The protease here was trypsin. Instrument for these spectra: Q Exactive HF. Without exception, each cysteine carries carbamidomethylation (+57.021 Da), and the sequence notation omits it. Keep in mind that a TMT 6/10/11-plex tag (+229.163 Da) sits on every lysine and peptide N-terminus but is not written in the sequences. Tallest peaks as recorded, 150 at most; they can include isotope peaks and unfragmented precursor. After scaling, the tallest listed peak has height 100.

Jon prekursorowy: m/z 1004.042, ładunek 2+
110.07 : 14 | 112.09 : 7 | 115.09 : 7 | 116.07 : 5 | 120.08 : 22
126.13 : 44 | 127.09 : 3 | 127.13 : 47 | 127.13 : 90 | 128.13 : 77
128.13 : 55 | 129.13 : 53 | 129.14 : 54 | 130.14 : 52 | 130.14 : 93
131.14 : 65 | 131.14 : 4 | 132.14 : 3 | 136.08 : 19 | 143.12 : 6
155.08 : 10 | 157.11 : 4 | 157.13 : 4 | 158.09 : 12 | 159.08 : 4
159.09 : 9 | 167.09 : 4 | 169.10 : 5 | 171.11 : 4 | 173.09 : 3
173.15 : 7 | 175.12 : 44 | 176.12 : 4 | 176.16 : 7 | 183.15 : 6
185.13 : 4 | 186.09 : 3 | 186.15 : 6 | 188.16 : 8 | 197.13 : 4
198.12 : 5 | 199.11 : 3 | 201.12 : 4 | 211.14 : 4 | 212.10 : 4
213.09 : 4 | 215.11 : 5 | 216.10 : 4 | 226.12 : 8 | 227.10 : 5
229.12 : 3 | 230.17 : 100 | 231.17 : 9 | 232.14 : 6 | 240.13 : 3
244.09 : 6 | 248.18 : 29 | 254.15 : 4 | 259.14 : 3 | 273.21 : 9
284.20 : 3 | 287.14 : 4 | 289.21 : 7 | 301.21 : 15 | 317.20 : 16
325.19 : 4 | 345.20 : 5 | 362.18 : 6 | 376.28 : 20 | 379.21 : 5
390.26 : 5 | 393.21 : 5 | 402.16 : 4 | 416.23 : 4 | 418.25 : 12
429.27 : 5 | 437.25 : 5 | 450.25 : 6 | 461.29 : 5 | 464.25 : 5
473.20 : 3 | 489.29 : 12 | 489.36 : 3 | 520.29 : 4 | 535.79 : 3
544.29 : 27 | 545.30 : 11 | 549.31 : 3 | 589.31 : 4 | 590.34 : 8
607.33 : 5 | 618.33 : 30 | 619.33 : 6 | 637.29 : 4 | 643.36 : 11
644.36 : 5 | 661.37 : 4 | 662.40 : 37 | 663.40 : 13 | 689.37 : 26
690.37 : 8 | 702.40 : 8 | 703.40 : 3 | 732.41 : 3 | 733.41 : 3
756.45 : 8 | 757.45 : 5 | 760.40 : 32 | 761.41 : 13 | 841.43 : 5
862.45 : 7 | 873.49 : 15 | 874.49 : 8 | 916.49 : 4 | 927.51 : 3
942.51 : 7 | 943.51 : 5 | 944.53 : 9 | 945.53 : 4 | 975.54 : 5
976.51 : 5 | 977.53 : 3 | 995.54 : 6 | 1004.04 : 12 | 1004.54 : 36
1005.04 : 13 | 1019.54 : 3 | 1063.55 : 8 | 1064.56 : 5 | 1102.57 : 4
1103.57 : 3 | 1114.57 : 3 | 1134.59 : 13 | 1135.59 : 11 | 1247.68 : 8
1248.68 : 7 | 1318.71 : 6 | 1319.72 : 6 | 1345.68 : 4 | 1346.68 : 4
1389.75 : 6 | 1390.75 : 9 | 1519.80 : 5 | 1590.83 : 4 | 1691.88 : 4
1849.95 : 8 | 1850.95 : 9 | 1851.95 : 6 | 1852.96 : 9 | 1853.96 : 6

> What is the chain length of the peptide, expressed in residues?
19 residues.

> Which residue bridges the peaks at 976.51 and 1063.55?
Observed 87.04, residue mass 87.03, matched to serine (S).

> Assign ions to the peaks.
175.12 -> y1; 232.14 -> y2; 379.21 -> y3; 450.25 -> y4; 549.31 -> y5; 662.40 -> y6; 976.51 -> y10; 1063.55 -> y11; 1134.59 -> y12; 1247.68 -> y13; 1318.71 -> y14; 1389.75 -> y15; 317.20 -> b1; 418.25 -> b2; 489.29 -> b3; 618.33 -> b4; 689.37 -> b5; 760.40 -> b6; 873.49 -> b7; 944.53 -> b8; 1345.68 -> b13; 157.11 -> y1-H2O; 158.09 -> y1-NH3; 215.11 -> y2-NH3; 362.18 -> y3-NH3; 289.21 -> a1; 390.26 -> a2; 461.29 -> a3; 590.34 -> a4; 661.37 -> a5; 732.41 -> a6; 1004.04 -> p 2+; 216.10 -> int(ASG); 284.20 -> int(LVA); 287.14 -> int(ASGA); 112.09 -> Imm-R-NH3; 120.08 -> Imm-F; 230.17 -> intact tag; 126.13 -> tag reporter; 127.13 -> tag reporter; 127.13 -> tag reporter; 128.13 -> tag reporter; 128.13 -> tag reporter; 129.13 -> tag reporter; 129.14 -> tag reporter; 130.14 -> tag reporter; 130.14 -> tag reporter; 131.14 -> tag reporter; 131.14 -> tag reporter; 132.14 -> tag reporter isotope; 176.12 -> y1 isotope; 231.17 -> intact tag isotope; 619.33 -> b4 isotope; 663.40 -> y6 isotope; 690.37 -> b5 isotope; 761.41 -> b6 isotope; 874.49 -> b7 isotope; 945.53 -> b8 isotope; 1064.56 -> y11 isotope; 1135.59 -> y12 isotope; 1248.68 -> y13 isotope; 1319.72 -> y14 isotope; 1346.68 -> b13 isotope; 1390.75 -> y15 isotope

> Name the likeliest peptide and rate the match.
STAEAAIASGAADLVAFGR, probability 0.99

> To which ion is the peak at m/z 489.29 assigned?
Peak m/z 489.29 -> b3: the first 3 residues (STA), charge 1+.

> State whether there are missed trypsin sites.
Missed cleavages: none.